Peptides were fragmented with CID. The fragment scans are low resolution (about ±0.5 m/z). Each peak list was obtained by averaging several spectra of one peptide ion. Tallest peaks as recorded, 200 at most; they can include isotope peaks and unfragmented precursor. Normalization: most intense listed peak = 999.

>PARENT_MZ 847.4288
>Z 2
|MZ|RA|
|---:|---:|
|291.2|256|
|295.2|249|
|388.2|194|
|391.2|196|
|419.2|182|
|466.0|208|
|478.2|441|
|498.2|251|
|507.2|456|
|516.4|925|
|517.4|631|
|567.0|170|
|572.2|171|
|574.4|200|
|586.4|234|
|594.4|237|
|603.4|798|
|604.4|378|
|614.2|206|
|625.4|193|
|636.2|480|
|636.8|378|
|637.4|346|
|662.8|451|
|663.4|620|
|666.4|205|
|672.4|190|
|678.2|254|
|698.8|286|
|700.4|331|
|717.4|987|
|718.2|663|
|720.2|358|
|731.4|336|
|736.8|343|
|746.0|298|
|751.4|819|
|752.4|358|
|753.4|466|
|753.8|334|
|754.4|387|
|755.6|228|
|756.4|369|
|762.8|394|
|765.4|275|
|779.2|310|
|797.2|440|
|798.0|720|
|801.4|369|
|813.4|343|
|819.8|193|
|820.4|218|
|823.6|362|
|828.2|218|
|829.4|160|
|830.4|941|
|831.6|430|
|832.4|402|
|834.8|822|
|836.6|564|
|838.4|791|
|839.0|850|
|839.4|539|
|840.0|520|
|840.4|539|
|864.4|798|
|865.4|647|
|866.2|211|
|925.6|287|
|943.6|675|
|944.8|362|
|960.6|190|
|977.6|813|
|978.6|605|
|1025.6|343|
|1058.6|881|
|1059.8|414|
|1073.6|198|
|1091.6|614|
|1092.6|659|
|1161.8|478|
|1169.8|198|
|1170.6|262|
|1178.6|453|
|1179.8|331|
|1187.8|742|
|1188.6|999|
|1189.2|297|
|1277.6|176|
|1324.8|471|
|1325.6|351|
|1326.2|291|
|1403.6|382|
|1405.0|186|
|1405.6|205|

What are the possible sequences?
#1 VAQAHEDIINSPGASGK (confidence 0.99)

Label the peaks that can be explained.
291.2 y3
419.2 y5
516.4 y6
603.4 y7
717.4 y8
830.4 y9
943.6 y10
1058.6 y11
1187.8 y12
594.4 y12²⁺
1324.8 y13
798.0 y16²⁺
507.2 b5
751.4 b7
864.4 b8
977.6 b9
1091.6 b10
1178.6 b11
746.0 b15²⁺
586.4 y7-NH3
925.6 y10-H2O
1170.6 y12-NH3
960.6 b9-NH3
1073.6 b10-H2O
838.4 p-H2O²⁺
604.4 y7 isotope
752.4 b7 isotope
831.6 y9 isotope
978.6 b9 isotope

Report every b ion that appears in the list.
b5, b7, b8, b9, b10, b11 and b15.

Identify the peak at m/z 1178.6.
That's b11 at m/z 1178.6, in other words the first 11 residues (VAQAHEDIINS), charge 1+.